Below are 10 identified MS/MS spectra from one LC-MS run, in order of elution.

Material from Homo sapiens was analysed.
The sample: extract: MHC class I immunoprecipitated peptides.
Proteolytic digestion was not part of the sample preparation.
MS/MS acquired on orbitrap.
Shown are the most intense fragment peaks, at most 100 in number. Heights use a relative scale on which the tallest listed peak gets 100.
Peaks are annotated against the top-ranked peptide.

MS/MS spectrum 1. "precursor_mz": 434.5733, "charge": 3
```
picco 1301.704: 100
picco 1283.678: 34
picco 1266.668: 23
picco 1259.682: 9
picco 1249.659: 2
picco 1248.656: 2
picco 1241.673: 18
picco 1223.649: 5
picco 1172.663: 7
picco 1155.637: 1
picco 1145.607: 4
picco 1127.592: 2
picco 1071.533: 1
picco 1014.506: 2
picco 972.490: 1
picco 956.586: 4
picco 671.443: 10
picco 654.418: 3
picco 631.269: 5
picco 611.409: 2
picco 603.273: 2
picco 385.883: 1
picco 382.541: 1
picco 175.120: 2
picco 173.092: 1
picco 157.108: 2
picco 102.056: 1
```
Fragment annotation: y1 175.120, y5 671.443, y7 956.586, y9 1172.663, b5 631.269, b8 1014.506, b9 1127.592, y1-H2O 157.108, y5-NH3 654.418, y9-NH3 1155.637, a1 102.056, a5 603.273, parent 1301.704
Matches: {"ESEREARRLR": "90%"}

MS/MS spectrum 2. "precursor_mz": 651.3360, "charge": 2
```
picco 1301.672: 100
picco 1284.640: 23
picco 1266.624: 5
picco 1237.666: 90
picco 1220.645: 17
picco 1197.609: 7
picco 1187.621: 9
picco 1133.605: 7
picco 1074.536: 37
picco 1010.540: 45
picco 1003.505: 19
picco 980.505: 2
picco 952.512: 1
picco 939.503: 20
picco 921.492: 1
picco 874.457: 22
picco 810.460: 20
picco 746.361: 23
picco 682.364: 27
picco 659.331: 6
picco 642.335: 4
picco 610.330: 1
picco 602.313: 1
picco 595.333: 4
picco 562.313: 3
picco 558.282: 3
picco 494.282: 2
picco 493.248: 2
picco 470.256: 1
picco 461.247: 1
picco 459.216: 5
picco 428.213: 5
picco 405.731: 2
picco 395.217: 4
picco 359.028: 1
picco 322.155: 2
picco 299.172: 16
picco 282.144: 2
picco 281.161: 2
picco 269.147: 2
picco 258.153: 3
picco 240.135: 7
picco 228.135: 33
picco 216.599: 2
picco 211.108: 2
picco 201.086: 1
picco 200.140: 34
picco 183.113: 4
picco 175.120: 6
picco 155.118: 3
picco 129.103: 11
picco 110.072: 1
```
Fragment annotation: y1 175.120, y2 322.155, y3 459.216, y4 558.282, y5 659.331, y6 746.361, y7 874.457, y8 1003.505, y9 1074.536, y10 1187.621, b2 228.135, b3 299.172, b4 428.213, y3-CH4SO 395.217, y4-CH4SO 494.282, y5-CH4SO 595.333, y6-CH4SO 682.364, y7-CH4SO 810.460, y8-CH4SO 939.503, y8-H2O²⁺ 493.248, y9-CH4SO 1010.540, b2-NH3 211.108, b3-H2O 281.161, b3-NH3 282.144, a2 200.140, parent-H2O²⁺ 642.335, parent 1301.672, imm. H 110.072
Matches: {"NLAEKSTVHM(ox)R": "99%"}

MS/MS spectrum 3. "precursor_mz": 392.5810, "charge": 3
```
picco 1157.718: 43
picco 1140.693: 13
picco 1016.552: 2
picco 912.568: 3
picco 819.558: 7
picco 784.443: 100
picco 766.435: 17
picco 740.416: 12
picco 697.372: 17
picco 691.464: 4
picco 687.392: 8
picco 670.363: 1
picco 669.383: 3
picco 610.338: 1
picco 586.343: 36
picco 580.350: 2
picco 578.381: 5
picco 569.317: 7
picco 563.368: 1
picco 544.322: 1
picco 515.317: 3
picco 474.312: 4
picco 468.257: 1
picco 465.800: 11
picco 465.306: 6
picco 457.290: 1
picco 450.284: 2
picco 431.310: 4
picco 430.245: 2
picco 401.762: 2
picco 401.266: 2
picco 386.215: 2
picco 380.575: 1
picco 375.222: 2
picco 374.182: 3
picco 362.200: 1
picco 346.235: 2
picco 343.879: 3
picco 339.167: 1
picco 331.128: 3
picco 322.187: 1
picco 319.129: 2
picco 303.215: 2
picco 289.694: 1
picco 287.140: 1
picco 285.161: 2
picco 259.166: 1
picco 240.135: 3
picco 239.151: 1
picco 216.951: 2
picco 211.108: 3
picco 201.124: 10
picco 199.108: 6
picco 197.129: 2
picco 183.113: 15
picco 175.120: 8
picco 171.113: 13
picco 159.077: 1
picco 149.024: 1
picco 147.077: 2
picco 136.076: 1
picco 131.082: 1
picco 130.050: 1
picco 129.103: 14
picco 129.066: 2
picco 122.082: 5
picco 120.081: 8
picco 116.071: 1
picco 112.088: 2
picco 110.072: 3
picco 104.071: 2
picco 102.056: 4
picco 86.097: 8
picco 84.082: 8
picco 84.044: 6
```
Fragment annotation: y2 303.215, y3 431.310, y4 578.381, y4²⁺ 289.694, y5 691.464, y5²⁺ 346.235, y6 819.558, y7²⁺ 474.312, b8²⁺ 515.317, y1-H2O 129.103, y7-NH3²⁺ 465.800, b2-H2O 211.108, b3-H2O 339.167, b5-H2O 580.350, a1 102.056, a2 201.124, imm. E-H2O 84.044, imm. K-NH3 84.082, imm. L/I 86.097, imm. R-NH3 112.088, imm. F 120.081
Matches: {"EVQKLFKRK": "99%"}

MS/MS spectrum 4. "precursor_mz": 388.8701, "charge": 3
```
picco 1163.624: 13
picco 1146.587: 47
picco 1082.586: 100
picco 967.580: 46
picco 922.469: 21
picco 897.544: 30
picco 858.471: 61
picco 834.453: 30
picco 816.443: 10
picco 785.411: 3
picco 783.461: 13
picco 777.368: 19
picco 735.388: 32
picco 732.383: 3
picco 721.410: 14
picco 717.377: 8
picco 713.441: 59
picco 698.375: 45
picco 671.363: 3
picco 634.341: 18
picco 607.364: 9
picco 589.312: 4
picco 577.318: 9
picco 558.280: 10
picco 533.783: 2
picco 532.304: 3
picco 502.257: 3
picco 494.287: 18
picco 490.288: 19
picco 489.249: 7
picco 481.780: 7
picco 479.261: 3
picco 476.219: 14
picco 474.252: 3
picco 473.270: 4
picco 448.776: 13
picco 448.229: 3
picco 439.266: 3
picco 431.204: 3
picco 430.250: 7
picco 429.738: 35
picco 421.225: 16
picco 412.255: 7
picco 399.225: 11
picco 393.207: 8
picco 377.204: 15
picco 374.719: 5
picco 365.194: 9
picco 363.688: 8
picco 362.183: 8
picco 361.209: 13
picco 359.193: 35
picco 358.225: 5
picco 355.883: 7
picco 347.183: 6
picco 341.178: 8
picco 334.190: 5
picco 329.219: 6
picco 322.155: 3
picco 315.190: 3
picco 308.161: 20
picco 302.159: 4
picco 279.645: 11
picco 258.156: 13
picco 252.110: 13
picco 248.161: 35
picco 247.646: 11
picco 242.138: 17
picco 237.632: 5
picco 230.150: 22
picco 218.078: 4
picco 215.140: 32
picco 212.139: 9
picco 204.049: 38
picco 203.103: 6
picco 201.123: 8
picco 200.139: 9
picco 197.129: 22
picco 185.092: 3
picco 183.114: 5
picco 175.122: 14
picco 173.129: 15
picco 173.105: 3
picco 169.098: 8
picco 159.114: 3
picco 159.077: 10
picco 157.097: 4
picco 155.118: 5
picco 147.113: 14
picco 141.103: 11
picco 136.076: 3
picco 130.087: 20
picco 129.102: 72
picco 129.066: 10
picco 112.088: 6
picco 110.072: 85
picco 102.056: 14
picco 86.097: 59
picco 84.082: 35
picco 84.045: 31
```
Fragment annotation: y1 175.122, y2 322.155, y3 421.225, y4 558.280, y4²⁺ 279.645, y5 671.363, y6 785.411, y6²⁺ 393.207, y7 922.469, y7³⁺ 308.161, y2-CH4SO 258.156, y4-CH4SO 494.287, y4-CH4SO²⁺ 247.646, y5-CH4SO 607.364, y6-CH4SO 721.410, y6-CH4SO²⁺ 361.209, y7-CH4SO 858.471, b3-H2O 362.183, b4-H2O 476.219, b5-H2O 589.312, b6-H2O²⁺ 363.688, a1 102.056, a2 215.140, imm. E-H2O 84.045, imm. L/I 86.097, imm. H 110.072, imm. R-NH3 112.088
Matches: {"EIHNIHVM(ox)R": "99%"}
Looks chimeric with: TTKVTGSLETK/3 at m/z 388.89, with y1 147.113, b2 203.103, y2 248.161, y3 377.204, y4 490.288, y5 577.318, y6 634.341, y7 735.388, y8 834.453

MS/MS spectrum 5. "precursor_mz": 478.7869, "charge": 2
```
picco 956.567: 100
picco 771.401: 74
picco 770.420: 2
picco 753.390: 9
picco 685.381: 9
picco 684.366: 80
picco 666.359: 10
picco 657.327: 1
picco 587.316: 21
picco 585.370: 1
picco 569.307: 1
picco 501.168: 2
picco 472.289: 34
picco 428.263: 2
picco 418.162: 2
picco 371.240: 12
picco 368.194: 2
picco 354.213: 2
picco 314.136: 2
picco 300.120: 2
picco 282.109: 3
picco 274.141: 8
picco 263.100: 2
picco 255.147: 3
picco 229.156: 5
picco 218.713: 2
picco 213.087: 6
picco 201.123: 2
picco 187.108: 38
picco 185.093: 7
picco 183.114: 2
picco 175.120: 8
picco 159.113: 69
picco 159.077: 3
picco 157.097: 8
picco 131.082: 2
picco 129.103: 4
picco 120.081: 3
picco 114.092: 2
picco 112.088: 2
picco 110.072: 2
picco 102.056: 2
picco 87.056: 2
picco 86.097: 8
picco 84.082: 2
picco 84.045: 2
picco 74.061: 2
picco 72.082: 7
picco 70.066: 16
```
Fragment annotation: y1 175.120, y3 371.240, y4 472.289, y5 585.370, b2 159.077, y2-NH3 255.147, y3-NH3 354.213, b6-NH3 569.307, a2 131.082, parent 956.567, imm. P 70.066, imm. V 72.082, imm. T 74.061, imm. L/I 86.097, imm. R-NH3 112.088
Matches: {"SAGRITVPR": "98%"}

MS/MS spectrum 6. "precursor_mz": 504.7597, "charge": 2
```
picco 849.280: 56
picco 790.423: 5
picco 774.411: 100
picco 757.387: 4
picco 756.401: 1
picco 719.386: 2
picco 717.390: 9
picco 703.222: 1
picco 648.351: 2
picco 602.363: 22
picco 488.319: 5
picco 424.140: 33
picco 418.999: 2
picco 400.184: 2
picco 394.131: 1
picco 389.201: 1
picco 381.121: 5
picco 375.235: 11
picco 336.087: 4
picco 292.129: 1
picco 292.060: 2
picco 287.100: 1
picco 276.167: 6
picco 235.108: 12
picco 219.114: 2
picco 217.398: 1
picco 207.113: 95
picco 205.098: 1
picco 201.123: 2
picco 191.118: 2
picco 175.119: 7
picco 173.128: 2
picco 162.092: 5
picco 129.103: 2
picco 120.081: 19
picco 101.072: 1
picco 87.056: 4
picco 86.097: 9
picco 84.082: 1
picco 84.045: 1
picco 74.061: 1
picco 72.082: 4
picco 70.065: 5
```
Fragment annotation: y1 175.119, y2 276.167, y3 375.235, y4 488.319, y5 602.363, y6 717.390, y7 774.411, b2 235.108, b3 292.129, y7-H2O 756.401, y7-NH3 757.387, a2 207.113, int(VT-CO) 173.128, int(VT) 201.123, int(FG) 205.098, int(GDN) 287.100, int(GDNL) 400.184, imm. V 72.082, imm. T 74.061, imm. L/I 86.097, imm. N 87.056, imm. F 120.081
Matches: {"SFGDNLVTR": "99%"}

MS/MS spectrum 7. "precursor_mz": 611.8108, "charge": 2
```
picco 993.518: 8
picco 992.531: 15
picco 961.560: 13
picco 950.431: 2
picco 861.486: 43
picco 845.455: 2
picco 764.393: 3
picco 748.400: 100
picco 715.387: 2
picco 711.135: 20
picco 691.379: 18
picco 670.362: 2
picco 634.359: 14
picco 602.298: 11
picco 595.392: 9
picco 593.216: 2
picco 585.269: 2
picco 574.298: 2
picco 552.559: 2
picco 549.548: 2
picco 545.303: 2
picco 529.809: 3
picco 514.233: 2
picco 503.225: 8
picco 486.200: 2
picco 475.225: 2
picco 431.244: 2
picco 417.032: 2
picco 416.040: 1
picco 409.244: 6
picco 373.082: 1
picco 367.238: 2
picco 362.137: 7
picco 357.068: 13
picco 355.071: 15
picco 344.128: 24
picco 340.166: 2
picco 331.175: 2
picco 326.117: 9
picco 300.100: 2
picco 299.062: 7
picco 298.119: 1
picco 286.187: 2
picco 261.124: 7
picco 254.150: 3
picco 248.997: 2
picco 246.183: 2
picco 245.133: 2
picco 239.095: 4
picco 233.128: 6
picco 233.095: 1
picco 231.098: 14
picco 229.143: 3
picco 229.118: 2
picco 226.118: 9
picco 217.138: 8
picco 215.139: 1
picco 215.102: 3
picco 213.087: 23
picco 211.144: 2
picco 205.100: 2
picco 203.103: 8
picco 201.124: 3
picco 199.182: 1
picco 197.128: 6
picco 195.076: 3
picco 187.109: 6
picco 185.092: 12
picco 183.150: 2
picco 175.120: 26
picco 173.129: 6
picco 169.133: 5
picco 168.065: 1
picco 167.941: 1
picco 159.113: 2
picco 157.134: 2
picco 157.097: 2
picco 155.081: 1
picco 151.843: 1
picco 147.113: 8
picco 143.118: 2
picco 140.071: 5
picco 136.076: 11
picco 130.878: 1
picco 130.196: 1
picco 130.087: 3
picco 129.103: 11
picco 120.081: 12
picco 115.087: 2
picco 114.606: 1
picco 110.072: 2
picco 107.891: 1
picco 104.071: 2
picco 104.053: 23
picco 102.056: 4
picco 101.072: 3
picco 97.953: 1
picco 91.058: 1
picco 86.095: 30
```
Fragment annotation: y1 147.113, y2 246.183, y3 409.244, y5 634.359, y6 691.379, y7 748.400, y8 861.486, y8²⁺ 431.244, y9 992.531, b2 231.098, b3 362.137, b4 475.225, y1-H2O 129.103, y1-NH3 130.087, b2-H2O 213.087, b3-H2O 344.128, b5-H2O 514.233, a1 102.056, a2 203.103, int(GP) 155.081, int(TM-CO) 205.100, int(ML-CO) 217.138, int(PQ) 226.118, int(TM) 233.095, int(ML) 245.133, imm. L/I 86.095, imm. Q 101.072, imm. M 104.053, imm. Y 136.076
Matches: {"ETMLGGPQYVK": "99%"}

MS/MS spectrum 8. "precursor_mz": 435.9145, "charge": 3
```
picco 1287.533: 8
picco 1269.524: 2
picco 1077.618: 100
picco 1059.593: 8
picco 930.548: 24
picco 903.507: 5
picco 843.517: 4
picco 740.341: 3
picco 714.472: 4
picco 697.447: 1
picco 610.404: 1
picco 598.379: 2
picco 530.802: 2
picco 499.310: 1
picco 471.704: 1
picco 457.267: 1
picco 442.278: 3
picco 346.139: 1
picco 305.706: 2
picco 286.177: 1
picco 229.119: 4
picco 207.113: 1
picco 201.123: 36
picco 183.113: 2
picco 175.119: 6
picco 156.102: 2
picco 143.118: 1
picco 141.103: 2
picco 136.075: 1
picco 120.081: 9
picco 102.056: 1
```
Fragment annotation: y1 175.119, y6 714.472, y7 843.517, y8 930.548, y9 1077.618, b2 229.119, y4-NH3 499.310, y5-NH3 598.379, y6-NH3 697.447, y8-NH3²⁺ 457.267, y9-NH3²⁺ 530.802, a2 201.123, imm. E 102.056, imm. F 120.081
Matches: {"DIFSEVVGRKR": "99%"}

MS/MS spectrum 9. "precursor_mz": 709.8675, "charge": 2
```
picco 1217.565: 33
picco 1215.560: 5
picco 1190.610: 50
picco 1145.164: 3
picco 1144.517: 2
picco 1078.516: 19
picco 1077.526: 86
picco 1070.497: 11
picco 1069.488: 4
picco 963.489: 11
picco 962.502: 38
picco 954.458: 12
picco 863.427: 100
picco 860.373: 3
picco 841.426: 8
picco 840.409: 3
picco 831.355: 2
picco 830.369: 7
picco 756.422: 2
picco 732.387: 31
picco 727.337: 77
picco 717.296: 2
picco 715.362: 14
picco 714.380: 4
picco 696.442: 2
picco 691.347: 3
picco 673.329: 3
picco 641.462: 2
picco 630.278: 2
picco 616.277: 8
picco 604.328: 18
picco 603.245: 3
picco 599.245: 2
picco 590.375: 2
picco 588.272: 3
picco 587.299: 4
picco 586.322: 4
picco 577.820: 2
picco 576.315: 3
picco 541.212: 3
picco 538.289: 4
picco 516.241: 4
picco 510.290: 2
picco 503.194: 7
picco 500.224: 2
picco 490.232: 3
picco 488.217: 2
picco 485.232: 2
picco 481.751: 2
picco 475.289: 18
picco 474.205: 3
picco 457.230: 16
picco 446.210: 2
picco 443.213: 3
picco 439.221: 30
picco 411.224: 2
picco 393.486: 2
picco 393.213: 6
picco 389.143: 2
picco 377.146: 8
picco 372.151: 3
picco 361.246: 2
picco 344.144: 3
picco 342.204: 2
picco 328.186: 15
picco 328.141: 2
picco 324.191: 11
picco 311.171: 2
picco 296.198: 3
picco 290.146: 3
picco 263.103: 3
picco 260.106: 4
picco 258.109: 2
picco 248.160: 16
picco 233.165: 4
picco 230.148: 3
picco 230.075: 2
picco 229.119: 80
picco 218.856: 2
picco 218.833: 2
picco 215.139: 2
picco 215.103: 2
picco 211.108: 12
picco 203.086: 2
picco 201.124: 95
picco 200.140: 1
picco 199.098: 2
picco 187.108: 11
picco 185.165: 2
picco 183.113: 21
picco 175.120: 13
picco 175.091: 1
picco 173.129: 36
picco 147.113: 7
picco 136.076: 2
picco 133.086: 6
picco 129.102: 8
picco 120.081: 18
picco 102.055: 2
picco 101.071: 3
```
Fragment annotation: y1 147.113, y2 248.160, y3 361.246, y4 475.289, y5 604.328, y6 732.387, y7 863.427, y8 962.502, y8²⁺ 481.751, y9 1077.526, y10 1190.610, b2 229.119, b3 342.204, b4 457.230, y1-H2O 129.102, y2-H2O 230.148, y5-H2O 586.322, y5-NH3 587.299, y6-H2O 714.380, y6-NH3 715.362, b2-H2O 211.108, b3-H2O 324.191, b4-H2O 439.221, b5-H2O 538.289, a1 102.055, a2 201.124, int(DV-CO) 187.108, int(DV) 215.103, int(IT) 215.139, int(QE) 258.109, int(MQ) 260.106, int(VID) 328.186, int(QEN) 372.151, int(DVMQ) 474.205, int(QENI) 485.232, int(VMQE) 488.217, int(MQEN) 503.194, imm. Q 101.071
Matches: {"EVIDVMQENITK": "99%"}

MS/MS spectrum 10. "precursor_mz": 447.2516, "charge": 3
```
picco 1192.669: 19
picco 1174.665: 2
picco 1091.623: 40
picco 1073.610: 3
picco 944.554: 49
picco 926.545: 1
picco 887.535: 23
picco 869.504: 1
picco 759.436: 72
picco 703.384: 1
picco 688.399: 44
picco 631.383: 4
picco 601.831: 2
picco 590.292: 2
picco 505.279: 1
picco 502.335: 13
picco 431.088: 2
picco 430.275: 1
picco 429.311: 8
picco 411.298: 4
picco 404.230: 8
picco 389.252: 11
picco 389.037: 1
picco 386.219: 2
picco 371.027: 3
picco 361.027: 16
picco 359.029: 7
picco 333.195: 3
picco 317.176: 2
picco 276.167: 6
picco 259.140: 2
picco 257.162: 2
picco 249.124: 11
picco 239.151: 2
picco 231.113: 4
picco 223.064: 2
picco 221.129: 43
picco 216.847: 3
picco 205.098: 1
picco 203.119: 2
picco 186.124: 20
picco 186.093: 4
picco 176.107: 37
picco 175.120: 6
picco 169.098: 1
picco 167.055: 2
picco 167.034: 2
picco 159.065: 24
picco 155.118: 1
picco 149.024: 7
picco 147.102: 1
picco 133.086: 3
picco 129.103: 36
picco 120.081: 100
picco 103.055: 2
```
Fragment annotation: y1 175.120, y2 276.167, y3 389.252, y4 502.335, y5 631.383, y6 688.399, y7 759.436, y8 887.535, y9 944.554, y10 1091.623, y11 1192.669, b2 249.124, y2-NH3 259.140, y3-H2O²⁺ 186.124, y9-H2O 926.545, y10-H2O 1073.610, y11-H2O 1174.665, b2-H2O 231.113, a2 221.129, int(FG) 205.098, int(GKA) 257.162, int(FGK) 333.195, int(FGKA) 404.230, imm. F 120.081
Matches: {"FTFGKAGEILTR": "99%"}